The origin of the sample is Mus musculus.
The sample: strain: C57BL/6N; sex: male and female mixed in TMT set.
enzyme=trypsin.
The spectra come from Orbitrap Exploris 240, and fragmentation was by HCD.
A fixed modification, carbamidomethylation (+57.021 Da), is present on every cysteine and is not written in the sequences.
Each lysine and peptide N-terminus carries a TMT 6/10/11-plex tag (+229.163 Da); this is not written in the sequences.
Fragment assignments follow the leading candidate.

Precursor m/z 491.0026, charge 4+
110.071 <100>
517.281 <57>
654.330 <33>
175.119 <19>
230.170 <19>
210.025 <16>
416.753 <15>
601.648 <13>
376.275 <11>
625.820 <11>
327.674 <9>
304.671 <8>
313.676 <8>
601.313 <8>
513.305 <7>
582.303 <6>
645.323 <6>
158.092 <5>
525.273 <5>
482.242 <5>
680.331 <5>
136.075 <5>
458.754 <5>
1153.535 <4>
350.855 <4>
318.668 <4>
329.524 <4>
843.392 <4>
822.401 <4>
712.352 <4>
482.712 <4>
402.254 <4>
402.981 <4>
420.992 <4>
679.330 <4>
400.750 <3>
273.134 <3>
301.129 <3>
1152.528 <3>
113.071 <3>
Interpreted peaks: y1+ +R 175.12, y4++ +KHY 416.75, y7++ +ESD 582.30, y8++ +S 625.82, y10+++ +HG 482.24, b2+ +AT 402.25, b3+ +D 517.28, b4++ +H 327.67, y1-NH3+ 158.09, y9-H2O++ 645.32, b4-H2O++ 318.67, prec+++ 654.33, int. HY-CO 273.13, int. HY 301.13, immonium H 110.07, immonium Y 136.08, intact tag 230.17
Likeliest peptide: ATDHGSESDKHYR
Certainty: 99%
Modifications: only the fixed ones
Molecular formula: C77[13C]8H131N23[15N]2O28
Calculated monoisotopic mass: 1959.9804 Da
Matched intensity: 69%
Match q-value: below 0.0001
Measured neutral mass: 1959.981 Da
Stretches of unproven order: A1-T2, E7-D9, K10-Y12